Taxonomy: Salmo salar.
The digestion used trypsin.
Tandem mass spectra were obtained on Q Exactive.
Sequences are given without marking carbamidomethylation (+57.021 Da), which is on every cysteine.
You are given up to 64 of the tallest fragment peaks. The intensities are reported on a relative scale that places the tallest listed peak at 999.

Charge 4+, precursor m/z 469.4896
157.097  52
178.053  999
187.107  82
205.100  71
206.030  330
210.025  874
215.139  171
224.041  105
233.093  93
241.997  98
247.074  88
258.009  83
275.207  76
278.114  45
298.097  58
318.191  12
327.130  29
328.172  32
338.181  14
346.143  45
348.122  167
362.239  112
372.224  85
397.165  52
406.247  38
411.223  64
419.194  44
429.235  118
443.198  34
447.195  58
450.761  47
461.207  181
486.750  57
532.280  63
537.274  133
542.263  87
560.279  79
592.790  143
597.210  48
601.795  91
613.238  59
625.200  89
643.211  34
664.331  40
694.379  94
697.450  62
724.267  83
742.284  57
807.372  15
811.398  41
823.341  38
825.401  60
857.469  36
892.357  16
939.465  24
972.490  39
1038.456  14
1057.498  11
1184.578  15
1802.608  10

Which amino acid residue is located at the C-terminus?
K, that is, lysine.

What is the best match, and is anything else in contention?
LTMDVLETDCHVVSKK, 0.99

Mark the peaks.
461.21 b4
215.14 b2
348.12 internal-TMD
592.79 y10-H2O 2+
537.27 y9 2+
429.24 y7 2+
362.24 y3
601.80 y10 2+
542.26 b5-H2O
560.28 b5
275.21 y2
532.28 a5
486.75 y8 2+
397.17 internal-CHV
346.14 internal-MDV
972.49 y8
857.47 y7
443.20 b4-H2O
328.17 b3-H2O
1184.58 y10-H2O

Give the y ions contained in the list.
y2, y3, y7, y8, y9 and y10.

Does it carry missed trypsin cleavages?
The chain stayed uncut after K15, which makes 1.

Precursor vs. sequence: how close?
The calculated m/z equals 469.4892; accordingly, the error equals +0.8 ppm.